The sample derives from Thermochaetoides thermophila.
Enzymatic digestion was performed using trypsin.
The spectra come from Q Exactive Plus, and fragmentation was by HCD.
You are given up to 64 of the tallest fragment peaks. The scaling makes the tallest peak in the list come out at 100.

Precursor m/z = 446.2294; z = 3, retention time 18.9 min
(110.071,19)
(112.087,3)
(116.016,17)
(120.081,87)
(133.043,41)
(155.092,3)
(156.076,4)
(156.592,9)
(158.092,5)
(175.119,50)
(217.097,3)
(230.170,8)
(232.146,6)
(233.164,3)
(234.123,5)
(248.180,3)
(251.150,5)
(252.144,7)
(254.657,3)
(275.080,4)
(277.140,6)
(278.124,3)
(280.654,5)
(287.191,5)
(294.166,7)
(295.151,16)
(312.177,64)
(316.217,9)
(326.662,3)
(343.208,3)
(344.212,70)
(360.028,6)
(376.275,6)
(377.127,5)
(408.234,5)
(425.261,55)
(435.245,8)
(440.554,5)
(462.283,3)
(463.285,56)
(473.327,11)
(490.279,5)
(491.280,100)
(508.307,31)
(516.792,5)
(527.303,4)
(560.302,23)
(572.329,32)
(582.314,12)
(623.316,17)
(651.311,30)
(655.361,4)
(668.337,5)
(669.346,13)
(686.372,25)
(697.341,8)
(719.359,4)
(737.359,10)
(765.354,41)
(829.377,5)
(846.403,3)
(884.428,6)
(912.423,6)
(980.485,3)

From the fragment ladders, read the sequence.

Precursor m/z 446.2294, charge 3+, neutral mass 1335.666 Da.

y series, read from the C-terminus, starting from water plus a proton (19.018):
y1 175.119: +156.101 = R
y2 312.177: +137.058 = H
y3 425.261: +113.084 = L/I
y4 572.329: +147.068 = F
y5 686.372: +114.043 = N
y6 846.403: +160.031 = C(+57.02)
From the last y ion to the intact peptide (MH+): 490.27 = a gap that may be F + N, after taking off the terminal +229.16 (this step gives no order)

For the b series, read from the N-terminus and start from a proton (1.007):
b1 287.191: +286.184 = G with the terminal +229.16
b2 344.212: +57.021 = G
b3 491.280: +147.068 = F
b4 651.311: +160.031 = C(+57.02)
b5 765.354: +114.043 = N
b6 912.423: +147.069 = F
Whole peptide (MH+, less water) minus the last b ion: 406.24 = an unread stretch

The peptide comes out as [TMT6plex]-GGFC[Carbamidomethyl]NFIHR, calculated mass 1335.671 Da. Caveat: nothing in these steps tells L from I.

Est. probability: 99%
Matched peaks: 110.071 -> imm H | 112.087 -> imm R-NH3 | 120.081 -> imm F | 133.043 -> imm C(cam) | 156.592 -> y2++ | 158.092 -> y1-NH3 | 175.119 -> y1 | 230.170 -> intact tag | 251.150 -> int. IH | 275.080 -> int. C[Carbamidomethyl]N | 287.191 -> b1 | 294.166 -> y2-H2O | 295.151 -> y2-NH3 | 312.177 -> y2 | 316.217 -> a2 | 344.212 -> b2 | 408.234 -> y3-NH3 | 425.261 -> y3 | 440.554 -> precursor-NH3+++ | 463.285 -> a3 | 491.280 -> b3 | 572.329 -> y4 | 623.316 -> a4 | 651.311 -> b4 | 669.346 -> y5-NH3 | 686.372 -> y5 | 737.359 -> a5 | 765.354 -> b5 | 829.377 -> y6-NH3 | 846.403 -> y6 | 884.428 -> a6 | 912.423 -> b6